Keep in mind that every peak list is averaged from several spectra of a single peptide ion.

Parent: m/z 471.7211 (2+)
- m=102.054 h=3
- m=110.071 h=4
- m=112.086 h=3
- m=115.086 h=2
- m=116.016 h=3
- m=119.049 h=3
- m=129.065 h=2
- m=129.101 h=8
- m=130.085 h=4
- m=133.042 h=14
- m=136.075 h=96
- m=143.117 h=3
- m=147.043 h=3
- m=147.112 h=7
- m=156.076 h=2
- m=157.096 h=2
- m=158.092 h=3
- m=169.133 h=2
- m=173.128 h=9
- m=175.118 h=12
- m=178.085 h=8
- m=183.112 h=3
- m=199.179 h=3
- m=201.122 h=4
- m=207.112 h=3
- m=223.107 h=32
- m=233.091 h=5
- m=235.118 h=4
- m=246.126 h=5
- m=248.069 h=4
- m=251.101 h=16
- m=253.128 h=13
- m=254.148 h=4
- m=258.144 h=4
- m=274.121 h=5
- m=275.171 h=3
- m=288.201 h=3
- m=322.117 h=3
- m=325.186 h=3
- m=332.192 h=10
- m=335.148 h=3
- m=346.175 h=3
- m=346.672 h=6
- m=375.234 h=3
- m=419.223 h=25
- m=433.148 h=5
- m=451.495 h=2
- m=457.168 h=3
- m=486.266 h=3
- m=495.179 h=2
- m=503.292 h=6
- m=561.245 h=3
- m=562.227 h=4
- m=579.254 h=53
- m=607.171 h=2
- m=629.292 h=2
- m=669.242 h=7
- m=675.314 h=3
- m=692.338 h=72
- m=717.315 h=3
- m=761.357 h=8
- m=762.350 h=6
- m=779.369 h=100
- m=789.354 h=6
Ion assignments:
y1-H2O 129.10
y1-NH3 130.09
imm. C(cam) 133.04
imm. Y 136.08
y1 147.11
SL-CO internal 173.13
SL-H2O internal 183.11
SL internal 201.12
a2 223.11
b2-H2O 233.09
LC(+57.02)-CO internal 246.13
C(+57.02)S internal 248.07
b2 251.10
y2-NH3 258.14
LC(+57.02) internal 274.12
y2 275.17
y3 332.19
b3-H2O 346.18
y6++ 346.67
y4 419.22
C(+57.02)SGQ internal 433.15
y5-H2O 561.25
y5-NH3 562.23
y5 579.25
y6-NH3 675.31
y6 692.34
y7-H2O 761.36
y7-NH3 762.35
y7 779.37
Putative peptide: YSLC(+57.02)SGQK, probability 99%
Modifications: carbamidomethylation on C4
Formula: C39H63N11O14S
Theoretical neutral mass: 941.4277 Da
Bond coverage: 7 of 7
Residues whose order the peaks leave open: none

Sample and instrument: The sample material stems from Homo sapiens. The spectra were recorded with HCD fragmentation.